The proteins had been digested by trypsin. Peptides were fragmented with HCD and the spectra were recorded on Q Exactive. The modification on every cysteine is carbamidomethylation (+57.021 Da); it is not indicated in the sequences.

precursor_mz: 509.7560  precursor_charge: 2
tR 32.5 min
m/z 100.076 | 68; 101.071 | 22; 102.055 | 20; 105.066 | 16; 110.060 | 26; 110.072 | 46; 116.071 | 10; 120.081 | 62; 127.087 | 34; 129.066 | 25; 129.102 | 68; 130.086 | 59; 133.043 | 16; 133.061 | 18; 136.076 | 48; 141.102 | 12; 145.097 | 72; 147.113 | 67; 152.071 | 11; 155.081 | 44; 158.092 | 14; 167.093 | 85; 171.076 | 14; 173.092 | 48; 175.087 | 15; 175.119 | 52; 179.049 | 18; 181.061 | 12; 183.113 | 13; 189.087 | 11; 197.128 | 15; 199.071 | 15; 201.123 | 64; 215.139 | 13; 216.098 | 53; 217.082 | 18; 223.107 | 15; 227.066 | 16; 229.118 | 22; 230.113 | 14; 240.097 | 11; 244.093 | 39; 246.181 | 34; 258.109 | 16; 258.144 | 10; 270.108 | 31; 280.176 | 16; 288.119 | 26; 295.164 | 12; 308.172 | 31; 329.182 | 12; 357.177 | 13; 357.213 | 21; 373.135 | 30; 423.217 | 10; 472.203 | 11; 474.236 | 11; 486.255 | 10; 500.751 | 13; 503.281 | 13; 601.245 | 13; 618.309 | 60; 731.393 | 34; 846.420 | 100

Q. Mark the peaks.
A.
101.071	Q immonium
102.055	E immonium
129.102	y1-H2O
130.086	y1-NH3
145.097	a2
147.113	y1
155.081	b2-H2O
173.092	b2
246.181	y2
270.108	b3-H2O
288.119	b3
357.177	internal IDQ
357.213	y3-H2O
373.135	internal DQE
472.203	internal DIDQ
474.236	y8(2+)
486.255	y4-NH3
500.751	precursor-H2O(2+)
503.281	y4
618.309	y5
731.393	y6
846.420	y7

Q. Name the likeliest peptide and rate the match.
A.
* ATDIDQEVK, near certain, 98%

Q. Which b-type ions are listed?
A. b2 and b3.

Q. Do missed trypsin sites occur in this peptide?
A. No site was missed.

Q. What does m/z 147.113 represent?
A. m/z 147.113 is assigned as y1, that is, the last residue (K), charge 1+.